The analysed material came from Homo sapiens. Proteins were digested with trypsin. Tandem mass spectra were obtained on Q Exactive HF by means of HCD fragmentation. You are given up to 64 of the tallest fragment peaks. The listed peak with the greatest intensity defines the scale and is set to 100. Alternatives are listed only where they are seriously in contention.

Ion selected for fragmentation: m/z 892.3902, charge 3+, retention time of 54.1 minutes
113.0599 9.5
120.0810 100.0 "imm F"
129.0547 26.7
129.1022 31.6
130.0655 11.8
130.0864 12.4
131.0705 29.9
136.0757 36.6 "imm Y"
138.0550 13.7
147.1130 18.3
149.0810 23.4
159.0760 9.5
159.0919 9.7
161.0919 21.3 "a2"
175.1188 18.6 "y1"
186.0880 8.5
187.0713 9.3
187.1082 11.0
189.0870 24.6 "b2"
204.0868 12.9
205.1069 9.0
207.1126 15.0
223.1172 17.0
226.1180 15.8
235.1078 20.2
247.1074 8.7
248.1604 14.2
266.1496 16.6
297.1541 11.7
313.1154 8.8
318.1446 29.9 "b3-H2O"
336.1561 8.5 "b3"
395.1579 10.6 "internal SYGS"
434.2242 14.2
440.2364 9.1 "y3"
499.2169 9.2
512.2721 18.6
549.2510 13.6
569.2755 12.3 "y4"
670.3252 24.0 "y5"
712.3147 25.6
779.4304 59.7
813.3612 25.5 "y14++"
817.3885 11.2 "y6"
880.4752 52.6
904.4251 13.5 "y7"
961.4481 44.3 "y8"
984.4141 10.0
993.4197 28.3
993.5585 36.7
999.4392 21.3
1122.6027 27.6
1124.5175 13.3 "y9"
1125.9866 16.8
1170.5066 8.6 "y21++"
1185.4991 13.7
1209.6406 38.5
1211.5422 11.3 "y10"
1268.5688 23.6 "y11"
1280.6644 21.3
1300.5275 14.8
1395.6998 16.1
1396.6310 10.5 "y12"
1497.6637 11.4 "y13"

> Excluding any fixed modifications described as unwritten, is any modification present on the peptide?
None to report.

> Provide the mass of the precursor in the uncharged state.
2674.149 Da; that is (m/z − 1.00728) times 3.

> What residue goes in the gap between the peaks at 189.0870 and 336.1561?
The distance between the peaks is 147.0691, which fits the residue mass of phenylalanine (F), 147.0684.

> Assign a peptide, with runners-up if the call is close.
TSFSPCVPQCQTQGSYGSFTEQHR, probability 99%

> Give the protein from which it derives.
Keratinocyte proline-rich protein (KPRP, Q5T749), residues 225 to 248.

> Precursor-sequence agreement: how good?
Calculated m/z: 892.3920; error: -2.0 ppm.

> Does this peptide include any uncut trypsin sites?
None were missed.

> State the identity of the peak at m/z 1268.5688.
m/z 1268.5688 is identified as y11, representing the last 11 residues (GSYGSFTEQHR), charge 1+.